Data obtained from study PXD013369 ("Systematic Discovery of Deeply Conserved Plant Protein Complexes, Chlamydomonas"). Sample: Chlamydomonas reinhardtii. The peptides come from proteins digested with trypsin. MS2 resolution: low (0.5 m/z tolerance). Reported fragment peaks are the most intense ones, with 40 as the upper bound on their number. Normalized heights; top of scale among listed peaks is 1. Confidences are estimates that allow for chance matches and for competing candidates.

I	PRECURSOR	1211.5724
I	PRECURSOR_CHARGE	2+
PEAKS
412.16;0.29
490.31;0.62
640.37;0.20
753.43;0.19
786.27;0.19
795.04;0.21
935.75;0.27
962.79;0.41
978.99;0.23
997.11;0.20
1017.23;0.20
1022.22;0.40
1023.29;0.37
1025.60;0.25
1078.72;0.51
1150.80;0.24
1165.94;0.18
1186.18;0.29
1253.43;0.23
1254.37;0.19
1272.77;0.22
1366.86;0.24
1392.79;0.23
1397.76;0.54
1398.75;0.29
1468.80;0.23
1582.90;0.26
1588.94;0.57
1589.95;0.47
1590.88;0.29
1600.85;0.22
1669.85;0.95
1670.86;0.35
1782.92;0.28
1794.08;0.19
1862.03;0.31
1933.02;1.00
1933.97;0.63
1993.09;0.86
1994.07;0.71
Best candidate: HEYPIISNASC[Carbamidomethyl]TTNC[Carbamidomethyl]LAPFVK
Certainty: secure, 99%
Modifications: carbamidomethylation on C11 and carbamidomethylation on C15; Chemical formula: C106H164N28O33S2; Cleavages seen: 11 of 20; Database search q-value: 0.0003; Source protein: Glyceraldehyde-3-phosphate dehydrogenase A, chloroplastic (GAPA, P50362); Residues: 180-200; Species: Chlamydomonas reinhardtii
Peak annotations:
* 412.16 = b3-H2O
* 490.31 = y4
* 640.37 = b5
* 753.43 = b6
* 795.04 = b14++
* 997.11 = y18++
* 1025.60 = b9
* 1078.72 = y19++
* 1150.80 = y10
* 1272.77 = b11
* 1397.76 = y12
* 1398.75 = y12 iso1
* 1468.80 = y13
* 1582.90 = y14
* 1588.94 = b14
* 1589.95 = b14 iso1
* 1669.85 = y15
* 1670.86 = y15 iso1
* 1782.92 = y16
* 1862.03 = b16
* 1933.02 = b17
* 1933.97 = b17 iso1
* 1993.09 = y18
* 1994.07 = y18 iso1